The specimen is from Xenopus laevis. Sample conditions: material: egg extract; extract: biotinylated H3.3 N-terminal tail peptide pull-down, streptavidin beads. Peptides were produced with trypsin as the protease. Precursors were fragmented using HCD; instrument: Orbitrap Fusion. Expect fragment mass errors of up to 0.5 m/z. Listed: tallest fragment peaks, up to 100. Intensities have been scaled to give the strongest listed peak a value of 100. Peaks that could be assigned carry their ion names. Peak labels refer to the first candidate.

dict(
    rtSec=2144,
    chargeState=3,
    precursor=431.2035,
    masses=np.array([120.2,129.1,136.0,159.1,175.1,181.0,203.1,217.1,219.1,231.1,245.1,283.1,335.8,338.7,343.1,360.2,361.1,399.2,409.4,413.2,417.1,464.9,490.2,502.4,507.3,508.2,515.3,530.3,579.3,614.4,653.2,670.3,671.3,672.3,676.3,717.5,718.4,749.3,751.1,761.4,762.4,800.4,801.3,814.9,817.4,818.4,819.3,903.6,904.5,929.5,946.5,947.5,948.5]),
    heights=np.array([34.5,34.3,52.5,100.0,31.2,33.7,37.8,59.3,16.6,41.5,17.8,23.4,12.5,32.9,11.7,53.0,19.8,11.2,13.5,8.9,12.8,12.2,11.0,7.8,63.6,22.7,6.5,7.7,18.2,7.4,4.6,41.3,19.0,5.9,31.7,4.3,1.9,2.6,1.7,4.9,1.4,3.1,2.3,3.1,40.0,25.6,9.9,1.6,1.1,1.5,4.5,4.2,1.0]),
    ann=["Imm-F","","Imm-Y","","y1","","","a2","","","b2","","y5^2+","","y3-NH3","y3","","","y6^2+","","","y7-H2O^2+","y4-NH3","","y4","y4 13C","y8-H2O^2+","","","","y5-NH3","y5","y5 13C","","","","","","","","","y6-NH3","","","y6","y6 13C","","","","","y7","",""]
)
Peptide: DETEFYFGKR - 99%
Modifications: none; Molecular formula: C59H82N14O19; Calculated monoisotopic mass: 1290.5881 Da; Precursor error: +0.5 ppm; Backbone bonds with an ion: 7 of 9